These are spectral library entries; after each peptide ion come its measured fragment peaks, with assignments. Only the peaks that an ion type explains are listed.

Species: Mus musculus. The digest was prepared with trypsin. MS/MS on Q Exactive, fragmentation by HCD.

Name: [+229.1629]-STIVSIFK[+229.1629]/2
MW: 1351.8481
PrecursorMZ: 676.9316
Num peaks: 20
120.081 309 immonium F
230.170 999 whole tag
289.207 67 a1
317.202 103 b1
376.276 394 y1
390.255 51 a2
418.250 196 b2
503.339 87 a3
523.344 195 y2
531.334 165 b3
630.402 132 b4
636.427 62 y3
699.425 59 b5-H2O
717.434 131 b5
723.460 182 y4
812.508 58 b6-H2O
822.529 114 y5
830.519 38 b6
977.586 43 b7
1036.660 31 y7
P(correct): 99%

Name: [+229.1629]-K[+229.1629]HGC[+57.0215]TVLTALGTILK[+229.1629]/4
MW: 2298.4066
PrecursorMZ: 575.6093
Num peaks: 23
110.072 36 immonium H
159.077 35 int. GT
230.170 238 whole tag
376.276 643 y1
471.273 102 b4(2+)
489.360 999 y2
512.792 85 b5-H2O(2+)
521.797 352 b5(2+)
562.326 76 b6-H2O(2+)
571.331 596 b6(2+)
587.428 39 b1
602.444 131 y3
627.873 478 b7(2+)
669.392 675 b8-H2O(2+)
678.397 262 b8(2+)
703.493 51 y4
704.911 218 b9-H2O(2+)
713.916 285 b9(2+)
742.503 98 y5-H2O
760.514 82 y5
770.458 58 b10(2+)
798.969 50 b11(2+)
840.486 66 b12-H2O(2+)
P(correct): 99%

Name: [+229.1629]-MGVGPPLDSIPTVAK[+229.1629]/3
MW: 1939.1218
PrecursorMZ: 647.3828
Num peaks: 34
155.082 38 int. GP
171.113 123 int. VA
173.129 60 int. SI-CO
181.097 151 int. PT-H2O
183.113 42 int. SI-H2O
183.149 55 int. PL-CO
199.108 122 int. PT
201.124 35 int. SI
211.144 32 int. PL
230.170 486 whole tag
280.165 75 int. SIP-H2O
298.176 39 int. SIP
326.171 32 int. PLD
361.210 50 b1
372.744 83 y5(2+)
376.276 492 y1
418.232 149 b2
423.224 84 int. PPLD
447.313 537 y2
489.305 173 a3
510.256 39 int. PPLDS
517.300 329 b3
546.381 286 y3
574.322 999 b4
671.375 86 b5
726.470 47 y5-H2O
744.481 767 y5
853.515 34 a7
881.512 88 b7
996.538 227 b8
1065.559 217 b9-H2O
1083.571 172 b9
1168.660 36 a10
1196.651 36 b10
P(correct): 99%